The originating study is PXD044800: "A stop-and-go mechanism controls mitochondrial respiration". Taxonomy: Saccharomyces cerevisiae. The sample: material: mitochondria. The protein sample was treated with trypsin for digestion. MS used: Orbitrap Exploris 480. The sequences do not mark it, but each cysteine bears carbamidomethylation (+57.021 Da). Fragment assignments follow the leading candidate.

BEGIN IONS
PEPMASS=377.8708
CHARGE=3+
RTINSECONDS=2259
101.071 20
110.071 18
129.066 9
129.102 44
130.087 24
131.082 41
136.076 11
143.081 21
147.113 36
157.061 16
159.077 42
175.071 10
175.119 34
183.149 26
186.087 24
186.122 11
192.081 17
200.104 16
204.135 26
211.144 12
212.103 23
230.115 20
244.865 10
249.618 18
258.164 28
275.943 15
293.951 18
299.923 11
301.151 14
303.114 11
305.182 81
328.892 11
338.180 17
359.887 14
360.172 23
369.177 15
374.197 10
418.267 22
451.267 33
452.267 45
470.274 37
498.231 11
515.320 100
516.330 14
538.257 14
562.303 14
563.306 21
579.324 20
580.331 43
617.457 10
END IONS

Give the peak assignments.
Q immonium 101.071
y1-H2O 129.102
y1-NH3 130.087
a2 131.082
y1 147.113
b2 159.077
y2-H2O 186.122
y2 204.135
b3-H2O 212.103
b3 230.115
y5++ 258.164
b4 301.151
y3 305.182
y4 418.267
b6-H2O 498.231
y5 515.320

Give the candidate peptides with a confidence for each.
ASAAQSTPITGK
ID confidence: confident

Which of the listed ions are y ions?
y1, y2, y3, y4 and y5.

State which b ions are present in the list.
b2, b3 and b4.

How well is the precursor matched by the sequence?
A theoretical m/z of 377.8717 puts the error at -2.3 ppm.

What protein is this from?
ATP synthase subunit beta, mitochondrial (ATP2, P00830), residues 34 to 45.